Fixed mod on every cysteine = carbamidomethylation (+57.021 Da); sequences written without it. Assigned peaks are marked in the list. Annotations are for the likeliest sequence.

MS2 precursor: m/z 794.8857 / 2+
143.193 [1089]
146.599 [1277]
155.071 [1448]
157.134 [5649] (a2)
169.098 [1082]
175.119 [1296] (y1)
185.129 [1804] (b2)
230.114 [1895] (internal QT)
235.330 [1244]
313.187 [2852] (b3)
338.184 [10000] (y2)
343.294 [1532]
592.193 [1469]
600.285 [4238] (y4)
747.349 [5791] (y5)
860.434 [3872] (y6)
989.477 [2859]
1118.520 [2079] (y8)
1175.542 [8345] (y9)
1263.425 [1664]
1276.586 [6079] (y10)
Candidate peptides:
* AIQTGEELFFDYR, very strong, 99%
Theoretical neutral mass: 1587.7569 Da
Precursor error: -0.0 ppm
Protein match: Histone-lysine N-methyltransferase EZH2 (EZH2, Q15910)
Protein positions: 715-727
Taxon: Homo sapiens
Observed mass: 1587.757 Da

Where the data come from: This one is from Homo sapiens. Recorded for this sample: strain: RPMI8226; material: myeloma cell line immunoprecipitate; genotype: transfected with HA-EZH2 plasmid; treatment: anti-HA immunoprecipitation (bait HA-EZH2); extract: anti-HA immunoprecipitate, SDS-PAGE gel band, trypsin digest. The enzyme used for digestion was trypsin. Recorded with HCD fragmentation (instrument: LTQ Orbitrap).